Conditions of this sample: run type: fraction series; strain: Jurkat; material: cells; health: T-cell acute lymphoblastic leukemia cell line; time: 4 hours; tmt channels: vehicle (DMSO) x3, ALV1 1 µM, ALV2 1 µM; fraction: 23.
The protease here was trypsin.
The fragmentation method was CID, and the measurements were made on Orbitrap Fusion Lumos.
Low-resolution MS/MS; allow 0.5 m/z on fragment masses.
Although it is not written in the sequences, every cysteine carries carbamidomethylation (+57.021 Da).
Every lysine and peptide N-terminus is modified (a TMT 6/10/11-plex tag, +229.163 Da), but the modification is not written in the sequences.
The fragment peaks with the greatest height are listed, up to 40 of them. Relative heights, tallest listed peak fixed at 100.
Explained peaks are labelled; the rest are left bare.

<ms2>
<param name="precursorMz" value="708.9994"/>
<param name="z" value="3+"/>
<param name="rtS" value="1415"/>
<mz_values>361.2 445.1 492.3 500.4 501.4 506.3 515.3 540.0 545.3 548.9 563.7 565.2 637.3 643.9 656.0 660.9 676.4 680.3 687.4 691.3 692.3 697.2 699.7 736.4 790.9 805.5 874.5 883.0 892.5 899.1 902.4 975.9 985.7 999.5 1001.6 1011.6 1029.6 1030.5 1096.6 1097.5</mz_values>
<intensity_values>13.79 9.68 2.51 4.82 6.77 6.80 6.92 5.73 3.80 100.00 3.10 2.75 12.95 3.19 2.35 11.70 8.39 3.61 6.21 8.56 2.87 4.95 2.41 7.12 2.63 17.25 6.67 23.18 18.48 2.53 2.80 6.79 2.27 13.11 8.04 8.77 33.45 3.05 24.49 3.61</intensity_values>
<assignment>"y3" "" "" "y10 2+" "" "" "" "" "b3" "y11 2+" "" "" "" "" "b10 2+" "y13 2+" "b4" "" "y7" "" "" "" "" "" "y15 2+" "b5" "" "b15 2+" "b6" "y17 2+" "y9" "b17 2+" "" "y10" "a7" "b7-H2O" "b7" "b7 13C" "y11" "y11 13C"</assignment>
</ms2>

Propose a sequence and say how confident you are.
VSEMESHPPSQGPGDGER
Assignment confidence: very high

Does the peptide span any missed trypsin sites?
No missed sites.